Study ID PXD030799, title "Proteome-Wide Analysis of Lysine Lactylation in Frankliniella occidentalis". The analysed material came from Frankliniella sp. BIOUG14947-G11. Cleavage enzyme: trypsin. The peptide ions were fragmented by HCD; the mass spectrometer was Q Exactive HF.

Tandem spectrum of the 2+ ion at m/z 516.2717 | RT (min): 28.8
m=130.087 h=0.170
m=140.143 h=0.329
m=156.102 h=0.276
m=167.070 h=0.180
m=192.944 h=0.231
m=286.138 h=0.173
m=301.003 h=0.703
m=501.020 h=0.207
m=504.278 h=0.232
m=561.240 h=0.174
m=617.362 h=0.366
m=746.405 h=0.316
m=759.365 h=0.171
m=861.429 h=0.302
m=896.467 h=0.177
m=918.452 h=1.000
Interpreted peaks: y3 = 504.28; y4 = 617.36; y5 = 746.41; y6 = 861.43; y7 = 918.45; b3 = 286.14
Call: LGDELK[+72.0211]ER, probability 90%
Mods: lactylation on K6 | Elemental formula: C43H74N12O17 | Theoretical neutral mass: 1030.5295 Da | Precursor mass error: -0.6 ppm | Share of listed intensity explained: 48% | Bonds covered: 5 of 7 | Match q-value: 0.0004 | Protein match: Pyruvate carboxylase (LOC113202510, A0A6J1S015) | Precursor neutral mass: 1030.529 Da